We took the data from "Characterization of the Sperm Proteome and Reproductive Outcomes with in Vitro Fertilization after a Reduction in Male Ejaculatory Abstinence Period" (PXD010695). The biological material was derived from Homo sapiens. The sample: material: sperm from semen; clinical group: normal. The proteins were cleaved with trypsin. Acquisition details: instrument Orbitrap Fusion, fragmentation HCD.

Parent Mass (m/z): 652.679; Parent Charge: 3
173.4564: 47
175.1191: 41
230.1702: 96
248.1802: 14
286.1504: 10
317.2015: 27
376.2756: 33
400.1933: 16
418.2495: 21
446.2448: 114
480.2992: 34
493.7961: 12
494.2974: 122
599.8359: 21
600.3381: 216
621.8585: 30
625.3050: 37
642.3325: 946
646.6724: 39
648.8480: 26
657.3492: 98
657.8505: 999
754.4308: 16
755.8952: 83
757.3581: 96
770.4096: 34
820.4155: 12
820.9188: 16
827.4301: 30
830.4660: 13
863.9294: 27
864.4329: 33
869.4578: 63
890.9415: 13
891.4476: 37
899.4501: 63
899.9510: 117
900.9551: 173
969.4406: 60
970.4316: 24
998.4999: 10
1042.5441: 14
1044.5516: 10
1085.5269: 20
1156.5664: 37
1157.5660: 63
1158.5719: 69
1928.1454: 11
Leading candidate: [TMT6plex]-SEPSK[TMT6plex]PDDPQNQR
Confidence in the match: 0.99
Formula: C76[13C]8H136N22[15N]2O29; Monoisotopic mass: 1955.0114 Da; Bond coverage: 8 of 12; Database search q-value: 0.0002; Organism: Homo sapiens; Residues the ladder does not order: P3-K5, P6-D7, P9-Q10
Fragment annotation: y1 = 175.1191, cleaved tag = 230.1702, y2-NH3 = 286.1504, b1 = 317.2015, y3-NH3 = 400.1933, a2 = 418.2495, b2 = 446.2448, b5 2+ = 494.2974, b7 2+ = 600.3381, y5-NH3 = 625.3050, y5 = 642.3325, parent-H2O 3+ = 646.6724, b8-H2O 2+ = 648.8480, b8 2+ = 657.8505, int. PSK[TMT6plex]PD = 754.4308, y11 2+ = 755.8952, y6 = 757.3581, b10 2+ = 770.4096, y12 2+ = 820.4155, y12 2+ iso1 = 820.9188, b11 2+ = 827.4301, int. PSK[TMT6plex]PDD = 869.4578, y8 = 969.4406